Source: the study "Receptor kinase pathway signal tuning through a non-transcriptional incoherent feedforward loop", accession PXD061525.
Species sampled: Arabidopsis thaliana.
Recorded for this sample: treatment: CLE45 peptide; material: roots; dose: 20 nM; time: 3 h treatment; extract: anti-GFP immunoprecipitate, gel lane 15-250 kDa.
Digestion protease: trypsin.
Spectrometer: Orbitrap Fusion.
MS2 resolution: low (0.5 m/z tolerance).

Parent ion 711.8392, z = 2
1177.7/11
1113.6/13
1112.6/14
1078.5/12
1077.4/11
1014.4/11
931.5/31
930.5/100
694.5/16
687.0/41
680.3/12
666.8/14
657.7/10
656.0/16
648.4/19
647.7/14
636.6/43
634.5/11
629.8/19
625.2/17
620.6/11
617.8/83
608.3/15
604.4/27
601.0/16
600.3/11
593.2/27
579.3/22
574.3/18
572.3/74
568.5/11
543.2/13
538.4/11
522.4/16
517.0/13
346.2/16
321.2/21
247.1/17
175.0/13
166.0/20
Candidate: VM[Oxidation]VM[Oxidation]PSGDQGTIR (strong, 90%)
Elemental formula: C57H99N17O21S2
Intensity explained: 31%
Cleavages seen: 5 of 12
Observed mass: 1421.664 Da
Stretches of unproven order: V1-M2, P5-D8, Q9-I12
Ion assignments:
175.0	y1
247.1	b2
346.2	b3
572.3	b5-H2O
574.3	y5
930.5	y9
931.5	y9 13C
1077.4	y10